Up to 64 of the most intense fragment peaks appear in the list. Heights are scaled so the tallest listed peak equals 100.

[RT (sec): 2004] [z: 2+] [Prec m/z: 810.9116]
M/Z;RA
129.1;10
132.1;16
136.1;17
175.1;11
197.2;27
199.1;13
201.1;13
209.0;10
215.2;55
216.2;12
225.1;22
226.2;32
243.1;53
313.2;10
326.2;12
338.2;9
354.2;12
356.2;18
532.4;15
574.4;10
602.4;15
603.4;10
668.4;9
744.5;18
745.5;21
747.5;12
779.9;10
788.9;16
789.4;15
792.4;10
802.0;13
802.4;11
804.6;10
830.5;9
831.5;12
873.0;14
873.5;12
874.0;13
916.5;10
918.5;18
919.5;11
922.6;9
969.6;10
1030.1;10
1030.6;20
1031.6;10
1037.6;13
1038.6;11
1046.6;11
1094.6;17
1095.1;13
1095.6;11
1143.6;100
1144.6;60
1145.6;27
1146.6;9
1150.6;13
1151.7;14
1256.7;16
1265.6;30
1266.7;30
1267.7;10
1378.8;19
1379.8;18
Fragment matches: 215.2: a2 | 243.1: b2 | 226.2: b2-NH3 | 1265.6: y11 | 1266.7: y11 isotope | 225.1: b2-H2O | 1378.8: y12 | 1379.8: y12 isotope | 356.2: b3 | 136.1: Imm-Y | 789.4: y7-H2O | 1150.6: y10 | 802.0: prec-H2O²⁺ | 1037.6: y9 | 1038.6: y9 isotope | 129.1: y1-H2O | 922.6: y8 | 338.2: b3-H2O
First choice: NQIDLDDEGYVVLK [0.90]
PTMs: none; Calculated monoisotopic mass: 1619.8043 Da; Share of listed intensity explained: 34%; From protein: Thioredoxin reductase (Nmar_0672, A9A479); Position in protein: 271-284; Residues whose order the peaks leave open: N1-Q2, D7-K14

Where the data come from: Derived from Nitrosopumilus maritimus SCM1. Recorded for this sample: strain: SCM1; material: whole cells; medium: trace metal clean medium with 1 mM ammonia. Proteins were cut into peptides with trypsin. Run on Orbitrap Fusion. Fragment tolerance: 0.5 m/z.